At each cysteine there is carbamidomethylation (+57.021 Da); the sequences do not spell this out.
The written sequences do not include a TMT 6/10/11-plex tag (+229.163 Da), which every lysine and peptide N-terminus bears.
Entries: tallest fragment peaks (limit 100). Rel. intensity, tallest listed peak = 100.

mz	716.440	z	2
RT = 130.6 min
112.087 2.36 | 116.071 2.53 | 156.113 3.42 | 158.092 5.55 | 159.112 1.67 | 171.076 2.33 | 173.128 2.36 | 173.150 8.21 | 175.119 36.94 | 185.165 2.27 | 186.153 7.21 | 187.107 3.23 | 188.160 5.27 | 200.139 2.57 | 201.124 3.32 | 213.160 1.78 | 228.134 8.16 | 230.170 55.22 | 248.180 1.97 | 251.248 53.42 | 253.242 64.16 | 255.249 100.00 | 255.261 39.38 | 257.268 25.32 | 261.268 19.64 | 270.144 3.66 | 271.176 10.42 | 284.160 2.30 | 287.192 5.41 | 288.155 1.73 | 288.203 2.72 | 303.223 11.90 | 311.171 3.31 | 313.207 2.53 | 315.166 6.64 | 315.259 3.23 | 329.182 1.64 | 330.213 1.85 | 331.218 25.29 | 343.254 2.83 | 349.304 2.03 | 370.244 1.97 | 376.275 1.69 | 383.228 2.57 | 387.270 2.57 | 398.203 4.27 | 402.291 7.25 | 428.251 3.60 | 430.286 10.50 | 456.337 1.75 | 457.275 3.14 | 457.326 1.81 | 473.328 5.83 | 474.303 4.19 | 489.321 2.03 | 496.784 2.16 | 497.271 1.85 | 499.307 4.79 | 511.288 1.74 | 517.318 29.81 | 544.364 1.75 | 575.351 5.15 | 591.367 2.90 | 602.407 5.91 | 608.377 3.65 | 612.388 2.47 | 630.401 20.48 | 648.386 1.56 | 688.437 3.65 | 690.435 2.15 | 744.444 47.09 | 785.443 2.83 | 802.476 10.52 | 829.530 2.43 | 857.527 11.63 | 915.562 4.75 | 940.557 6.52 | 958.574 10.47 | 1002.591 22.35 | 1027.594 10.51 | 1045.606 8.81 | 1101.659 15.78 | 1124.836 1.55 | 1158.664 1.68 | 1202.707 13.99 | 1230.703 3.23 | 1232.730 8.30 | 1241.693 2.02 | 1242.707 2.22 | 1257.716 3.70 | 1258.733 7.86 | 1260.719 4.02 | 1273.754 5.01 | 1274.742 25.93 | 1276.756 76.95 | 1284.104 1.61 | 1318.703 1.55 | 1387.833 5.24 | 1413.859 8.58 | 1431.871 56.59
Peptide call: TVSINLTSVIR
Estimated probability: 99%
PTMs: only the fixed ones; Chemical formula: C60[13C]4H115N16[15N]O19; Explained intensity: 45%; Cleavages seen: 10 of 10; From protein: 15-hydroxyprostaglandin dehydrogenase [NAD(+)] (A0A3Q2EKM4); Neutral mass: 1430.865 Da
Matched peaks: precursor at 1431.871, tag ion at 230.170, b5 at 744.444, y1 at 175.119, b3 at 517.318, b1 at 331.218, y9 at 1002.591, b4 at 630.401, y10 at 1101.659, a1 at 303.223, b6 at 857.527, y7 at 802.476, b8-H2O at 1027.594, b2 at 430.286, b7 at 958.574, y2-NH3 at 271.176, b8 at 1045.606, a2 at 402.291, int(SIN) at 315.166, b7-H2O at 940.557, a4 at 602.407, y1-NH3 at 158.092, y5 at 575.351, b3-H2O at 499.307, y8 at 915.562, y4 at 474.303, int(TSV-H2O) at 270.144, y6 at 688.437, int(SINL) at 428.251, int(NLT-H2O) at 311.171, y4-NH3 at 457.275, y7-NH3 at 785.443, y2 at 288.203, y3 at 387.270, b4-H2O at 612.388, a6 at 829.530, Imm-R-NH3 at 112.087, a3 at 489.321, y3-NH3 at 370.244, int(TSV) at 288.155, int(NLT) at 329.182

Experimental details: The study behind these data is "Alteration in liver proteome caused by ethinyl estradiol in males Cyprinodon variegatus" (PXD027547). Sample from Cyprinodon variegatus. Experimental condition: run type: fraction series; material: liver; sex: male; TMT mix: 5 ethinyl estradiol 100 ng/L pools and 5 solvent control (DMSO) pools; time: 7 days exposure. Enzyme used for proteolysis: trypsin. What were the spectra measured on? LTQ Orbitrap Elite.